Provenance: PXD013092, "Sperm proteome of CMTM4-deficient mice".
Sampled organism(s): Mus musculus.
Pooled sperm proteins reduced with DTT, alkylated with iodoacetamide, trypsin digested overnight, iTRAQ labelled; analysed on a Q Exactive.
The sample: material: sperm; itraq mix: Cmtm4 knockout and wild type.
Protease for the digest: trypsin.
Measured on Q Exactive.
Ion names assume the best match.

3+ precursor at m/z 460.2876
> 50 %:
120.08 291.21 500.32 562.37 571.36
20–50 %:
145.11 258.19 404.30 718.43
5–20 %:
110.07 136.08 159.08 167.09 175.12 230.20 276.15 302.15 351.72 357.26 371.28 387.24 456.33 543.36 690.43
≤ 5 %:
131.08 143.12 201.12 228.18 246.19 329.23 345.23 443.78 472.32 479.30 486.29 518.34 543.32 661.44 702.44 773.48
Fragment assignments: y1+ (291.21), y2+ (404.30), y4+ (562.37), y5+ (661.44), b1+ (258.19), b2+ (371.28), b3+ (500.32), b4+ (571.36), b5+ (718.43), a1+ (230.20), a3+ (472.32), a4+ (543.36), a5+ (690.43), int TG-CO (131.08), int TG (159.08), int VT (201.12), imm. F (120.08), whole tag (145.11)
Best hit: [iTRAQ4plex]-ILEAFVTGLK[iTRAQ4plex]
Conf.: 0.99
Modifications: an iTRAQ 4-plex tag on the N-terminus and an iTRAQ 4-plex tag on K10
Precursor error: -4.7 ppm
Matched intensity: 78%
Backbone bonds with an ion: 8 of 9
Measured neutral mass: 1377.841 Da
Order taken from the database: T7-G8